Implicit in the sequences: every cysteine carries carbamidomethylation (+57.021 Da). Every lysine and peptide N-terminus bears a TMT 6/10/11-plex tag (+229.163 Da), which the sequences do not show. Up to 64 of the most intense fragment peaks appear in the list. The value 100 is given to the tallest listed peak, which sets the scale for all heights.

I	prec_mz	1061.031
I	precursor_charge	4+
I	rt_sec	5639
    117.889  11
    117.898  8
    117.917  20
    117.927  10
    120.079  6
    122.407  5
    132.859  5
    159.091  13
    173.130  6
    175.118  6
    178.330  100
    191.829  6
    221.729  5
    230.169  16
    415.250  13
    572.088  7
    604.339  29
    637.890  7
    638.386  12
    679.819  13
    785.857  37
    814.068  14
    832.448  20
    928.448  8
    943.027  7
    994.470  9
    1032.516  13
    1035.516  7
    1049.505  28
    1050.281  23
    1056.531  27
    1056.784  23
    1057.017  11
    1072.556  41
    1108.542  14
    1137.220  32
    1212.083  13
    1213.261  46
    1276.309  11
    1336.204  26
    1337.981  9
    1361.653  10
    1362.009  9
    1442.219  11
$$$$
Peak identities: 175.118 y1 +R; 604.339 y5; 832.448 y7 +LD; 1072.556 y19(2+); 1336.204 y24(2+); 1276.309 y33(3+); 415.250 b2 +GQ; 679.819 b9(2+); 785.857 b11(2+) +PD; 928.448 b14(2+) +SVV; 1049.505 b16(2+) +LE; 814.068 b18(3+) +WR; 994.470 b24(3+); 1137.220 b28(3+); 1213.261 b30(3+) +LD; 1212.083 b18-17(2+); 1056.531 precursor-18(4+); 1056.784 precursor-17(4+); 159.091 immonium W; 230.169 cleaved tag
ID: GQPCSCWPRPDSVVLEWRPGSTAQILSDLDLTSQR 90%
Modified residues: only the fixed ones
Elemental formula: C180[13C]4H291N52[15N]O58S2
Calculated monoisotopic mass: 4240.0997 Da
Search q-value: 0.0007
Species: Homo sapiens
Neutral mass: 4240.095 Da
Order taken from the database: G1-Q2, P3-R9, P10-D11, S12-V14, L15-E16, W17-R18, P19-Q24, I25-D28, L29-D30, L31-Q34

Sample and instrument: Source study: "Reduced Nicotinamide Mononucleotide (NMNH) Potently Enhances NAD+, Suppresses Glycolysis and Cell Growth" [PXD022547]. Sample origin: Homo sapiens. Sample conditions: material: cultured cells. Proteolysis: trypsin. Instrument = Orbitrap Fusion Lumos; fragmentation = HCD.